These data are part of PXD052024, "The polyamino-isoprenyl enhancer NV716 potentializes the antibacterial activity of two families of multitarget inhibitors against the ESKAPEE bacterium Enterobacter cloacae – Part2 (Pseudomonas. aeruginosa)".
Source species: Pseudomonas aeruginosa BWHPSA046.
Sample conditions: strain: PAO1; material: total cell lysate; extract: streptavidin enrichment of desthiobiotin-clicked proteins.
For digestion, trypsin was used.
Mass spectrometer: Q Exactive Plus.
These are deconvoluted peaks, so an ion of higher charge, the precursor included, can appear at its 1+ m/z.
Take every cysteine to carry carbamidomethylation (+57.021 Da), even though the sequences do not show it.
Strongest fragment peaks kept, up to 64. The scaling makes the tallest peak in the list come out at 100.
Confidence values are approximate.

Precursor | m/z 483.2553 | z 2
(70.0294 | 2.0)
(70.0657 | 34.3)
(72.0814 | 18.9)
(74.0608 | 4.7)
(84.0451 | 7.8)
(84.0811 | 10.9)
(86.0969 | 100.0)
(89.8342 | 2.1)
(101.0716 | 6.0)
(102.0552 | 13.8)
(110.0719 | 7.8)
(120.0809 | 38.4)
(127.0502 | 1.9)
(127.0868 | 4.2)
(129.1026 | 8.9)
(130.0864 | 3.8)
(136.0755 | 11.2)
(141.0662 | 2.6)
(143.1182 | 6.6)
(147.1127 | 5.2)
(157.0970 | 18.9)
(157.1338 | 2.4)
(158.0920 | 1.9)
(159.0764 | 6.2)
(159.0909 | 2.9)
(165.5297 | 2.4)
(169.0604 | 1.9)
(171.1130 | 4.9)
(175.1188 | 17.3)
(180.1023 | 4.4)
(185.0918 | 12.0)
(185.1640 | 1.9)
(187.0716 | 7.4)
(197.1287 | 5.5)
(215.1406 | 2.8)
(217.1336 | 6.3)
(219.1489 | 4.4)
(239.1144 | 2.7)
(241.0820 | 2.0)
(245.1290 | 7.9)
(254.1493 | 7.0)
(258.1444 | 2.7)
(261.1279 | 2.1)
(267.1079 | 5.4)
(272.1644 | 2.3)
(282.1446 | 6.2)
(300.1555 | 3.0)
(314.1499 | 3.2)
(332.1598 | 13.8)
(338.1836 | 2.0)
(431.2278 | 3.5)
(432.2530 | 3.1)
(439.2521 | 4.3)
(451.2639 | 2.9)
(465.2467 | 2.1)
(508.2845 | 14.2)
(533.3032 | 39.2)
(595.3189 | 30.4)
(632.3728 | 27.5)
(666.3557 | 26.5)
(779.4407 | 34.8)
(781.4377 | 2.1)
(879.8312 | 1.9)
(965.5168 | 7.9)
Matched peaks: imm. E-H2O 84.0451; imm. L/I 86.0969; a1 102.0552; imm. Y 136.0755; GL-CO internal 143.1182; y1-NH3 158.0920; a2 159.0764; b2-H2O 169.0604; GL internal 171.1130; y1 175.1188; b2 187.0716; SGL internal 258.1444; b3-H2O 282.1446; b3 300.1555; y2 338.1836; y3 451.2639; y4 508.2845; y5 595.3189; y6 666.3557; y7 779.4407
Proposed sequence: EGLASGLYR (0.99)
Modified residues: none; Monoisotopic mass: 964.4978 Da; Precursor error: -1.8 ppm; Bonds covered: 7 of 8; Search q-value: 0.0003; Neutral mass: 964.496 Da; Stretches of unproven order: E1-G2